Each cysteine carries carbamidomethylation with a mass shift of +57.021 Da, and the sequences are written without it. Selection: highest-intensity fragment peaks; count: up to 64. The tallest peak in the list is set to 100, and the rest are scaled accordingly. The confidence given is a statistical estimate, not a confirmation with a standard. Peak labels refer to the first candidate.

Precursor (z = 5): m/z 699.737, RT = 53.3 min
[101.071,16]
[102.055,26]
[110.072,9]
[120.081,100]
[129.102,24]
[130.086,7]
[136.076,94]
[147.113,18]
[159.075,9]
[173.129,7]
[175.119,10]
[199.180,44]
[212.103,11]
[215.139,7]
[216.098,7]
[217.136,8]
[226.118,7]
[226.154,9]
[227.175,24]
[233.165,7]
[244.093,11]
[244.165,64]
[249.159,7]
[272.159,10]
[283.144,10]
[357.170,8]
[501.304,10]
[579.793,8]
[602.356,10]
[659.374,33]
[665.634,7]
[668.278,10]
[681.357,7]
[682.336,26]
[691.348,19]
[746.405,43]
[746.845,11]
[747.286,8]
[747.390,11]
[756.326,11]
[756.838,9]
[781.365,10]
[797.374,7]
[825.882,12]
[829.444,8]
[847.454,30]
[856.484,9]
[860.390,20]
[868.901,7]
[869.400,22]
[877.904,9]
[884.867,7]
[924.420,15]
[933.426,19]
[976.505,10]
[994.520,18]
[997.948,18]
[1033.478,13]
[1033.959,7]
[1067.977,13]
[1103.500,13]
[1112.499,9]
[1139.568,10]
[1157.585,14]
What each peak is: 147.113: y1, 244.165: y2, 501.304: y5, 602.356: y6, 659.374: y7, 746.405: y8, 847.454: y9, 994.520: y10, 1157.585: y11, 227.175: b2, 746.845: b13++, 797.374: b14++, 825.882: b15++, 869.400: b16++, 933.426: b17++, 997.948: b18++, 665.634: b18+++, 1033.478: b19++, 1112.499: b21++, 129.102: y1-H2O, 130.086: y1-NH3, 226.154: y2-H2O, 829.444: y9-H2O, 976.505: y10-H2O, 1139.568: y11-H2O, 860.390: b16-H2O++, 924.420: b17-H2O++, 1067.977: b20-H2O++, 1103.500: b21-H2O++, 199.180: a2, 159.075: int(AS), 216.098: int(SQ), 244.093: int(NE), 272.159: int(SAI), 101.071: immonium Q, 102.055: immonium E, 110.072: immonium H, 120.081: immonium F, 136.076: immonium Y
First choice: LLNEASTTHHCVETGSQEASAIYFTSGTSGLPK isolated at M+1
ID confidence: probable
Alternatives: none
Modifications: only the fixed ones
Elemental formula: C149H233N41O54S
Theoretical neutral mass: 3492.6467 Da
Intensity explained: 78%
Bond coverage: 18 of 32
Precursor neutral mass: 3493.649 Da (M+1 peak)

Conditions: Sample source (organism): Homo sapiens. Sample details: material: liver tissue; method: LC-MS/MS, Q Exactive HF. Protease: trypsin. Fragmentation used: HCD.